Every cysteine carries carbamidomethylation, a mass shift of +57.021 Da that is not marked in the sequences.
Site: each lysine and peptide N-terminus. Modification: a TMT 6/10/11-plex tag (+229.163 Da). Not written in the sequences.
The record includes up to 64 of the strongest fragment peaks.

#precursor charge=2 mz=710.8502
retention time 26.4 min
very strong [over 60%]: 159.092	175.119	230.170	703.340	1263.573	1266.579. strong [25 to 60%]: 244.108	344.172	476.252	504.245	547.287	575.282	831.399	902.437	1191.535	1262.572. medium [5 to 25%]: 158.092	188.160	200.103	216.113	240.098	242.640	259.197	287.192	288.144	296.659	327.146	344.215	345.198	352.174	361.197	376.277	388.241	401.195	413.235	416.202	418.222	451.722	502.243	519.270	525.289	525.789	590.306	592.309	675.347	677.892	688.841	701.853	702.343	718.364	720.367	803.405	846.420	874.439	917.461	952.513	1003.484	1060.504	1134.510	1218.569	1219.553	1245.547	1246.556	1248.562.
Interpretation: GGCAQQATGWR, secure, 99%
Elemental formula: C56[13C]4H94N19[15N]O18S; Cleavages seen: 10 of 10; Protein: RNA binding motif protein 6 (Rbm6, S4R1W5); Location: 1050-1060; Taxon: Mus musculus; Residues whose order the peaks leave open: none
What each peak is: 158.092: y1-NH3 | 159.092: W immonium | 175.119: y1 | 200.103: internal AQ | 216.113: internal GW-CO | 230.170: intact tag | 244.108: internal GW | 259.197: a1 | 287.192: b1 | 344.172: y2-NH3 | 344.215: b2 | 361.197: y2 | 401.195: y3-NH3 | 418.222: y3 | 476.252: a3 | 502.243: y4-NH3 | 504.245: b3 | 519.270: y4 | 547.287: a4 | 575.282: b4 | 590.306: y5 | 675.347: a5 | 701.853: prec-H2O++ | 702.343: prec-NH3++ | 703.340: b5 | 718.364: y6 | 803.405: a6 | 831.399: b6 | 846.420: y7 | 874.439: a7 | 902.437: b7 | 917.461: y8 | 1003.484: b8 | 1060.504: b9 | 1134.510: y10

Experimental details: Species in the dataset: Homo sapiens and Mus musculus. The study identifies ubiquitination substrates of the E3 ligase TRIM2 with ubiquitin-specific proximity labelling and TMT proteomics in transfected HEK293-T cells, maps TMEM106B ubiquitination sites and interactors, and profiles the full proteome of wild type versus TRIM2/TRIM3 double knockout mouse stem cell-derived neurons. Sample details: method: TMT isobaric labelling, high pH reversed-phase fractionation, nanoLC-MS/MS DDA; fraction: fraction 7. Digestion: trypsin. Ions fragmented via HCD.